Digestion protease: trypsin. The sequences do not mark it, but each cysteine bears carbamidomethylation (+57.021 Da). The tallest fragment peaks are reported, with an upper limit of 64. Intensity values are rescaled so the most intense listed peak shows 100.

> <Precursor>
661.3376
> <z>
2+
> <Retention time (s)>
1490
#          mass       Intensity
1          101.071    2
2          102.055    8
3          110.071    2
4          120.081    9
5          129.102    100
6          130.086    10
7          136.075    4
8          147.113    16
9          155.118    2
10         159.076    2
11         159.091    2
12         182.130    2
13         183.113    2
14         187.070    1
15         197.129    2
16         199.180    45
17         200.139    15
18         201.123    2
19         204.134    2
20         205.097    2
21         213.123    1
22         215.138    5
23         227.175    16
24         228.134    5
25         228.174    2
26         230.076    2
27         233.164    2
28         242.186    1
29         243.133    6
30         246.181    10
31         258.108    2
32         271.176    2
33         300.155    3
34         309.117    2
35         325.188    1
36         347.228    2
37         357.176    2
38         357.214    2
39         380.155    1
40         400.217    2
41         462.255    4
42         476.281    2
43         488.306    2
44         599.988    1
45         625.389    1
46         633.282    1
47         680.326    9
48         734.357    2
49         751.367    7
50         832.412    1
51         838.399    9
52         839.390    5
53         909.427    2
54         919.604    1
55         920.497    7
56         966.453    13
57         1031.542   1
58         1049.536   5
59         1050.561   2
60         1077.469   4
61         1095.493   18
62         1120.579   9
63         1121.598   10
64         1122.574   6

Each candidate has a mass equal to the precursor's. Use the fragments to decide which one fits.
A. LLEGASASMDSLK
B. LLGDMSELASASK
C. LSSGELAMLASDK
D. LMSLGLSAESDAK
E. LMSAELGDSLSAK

Best fit: A
How many b and y ions match? 10 for A, 3 for B, 2 for C, 1 for D and 1 for E.

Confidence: 99%
Fragment ions: 147.11 (y1), 347.23 (y3), 462.26 (y4), 680.33 (y6), 751.37 (y7), 838.40 (y8), 909.43 (y9), 966.45 (y10), 1095.49 (y11), 227.18 (b2), 129.10 (y1-H2O), 130.09 (y1-NH3), 242.19 (y2-H2O), 199.18 (a2), 258.11 (int(EGA)), 300.16 (int(LEG)), 102.06 (immonium E), 839.39 (y8 isotope)